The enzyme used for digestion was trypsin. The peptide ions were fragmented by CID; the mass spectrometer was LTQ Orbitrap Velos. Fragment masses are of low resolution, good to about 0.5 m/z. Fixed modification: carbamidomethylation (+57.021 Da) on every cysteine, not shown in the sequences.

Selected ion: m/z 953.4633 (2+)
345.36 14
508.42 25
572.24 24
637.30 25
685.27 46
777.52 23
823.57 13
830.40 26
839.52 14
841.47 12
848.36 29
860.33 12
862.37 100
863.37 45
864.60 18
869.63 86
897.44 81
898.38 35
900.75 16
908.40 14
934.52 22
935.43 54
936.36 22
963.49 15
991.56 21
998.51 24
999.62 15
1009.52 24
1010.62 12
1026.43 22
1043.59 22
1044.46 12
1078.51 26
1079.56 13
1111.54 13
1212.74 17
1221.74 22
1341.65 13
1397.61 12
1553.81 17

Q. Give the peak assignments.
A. 572.24 [y(5)]; 685.27 [y(6) +L]; 897.44 [y(8) +PD]; 998.51 [y(9) +T]; 1111.54 [y(10) +L]; 1212.74 [y(11) +T]; 1341.65 [y(12) +E]; 1553.81 [y(14) +PD]; 777.52 [y(14)++]; 869.63 [y(16)++ +PS]; 908.40 [b(9)]; 1009.52 [b(10) +T]; 991.56 [b(10)-H2O]; 898.38 [y(8) isotope]; 999.62 [y(9) isotope]; 1010.62 [b(10) isotope]

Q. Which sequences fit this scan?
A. PAPSPDETLTPDLPDANR - 99%

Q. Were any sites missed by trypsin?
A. No.

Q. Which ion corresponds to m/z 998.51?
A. m/z 998.51 is labelled y(9), which refers to the last 9 residues (TPDLPDANR), charge 1+.

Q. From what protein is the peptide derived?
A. Outer membrane protein P1 (MXAN_7040, Q1CWS0), residues 326 to 343.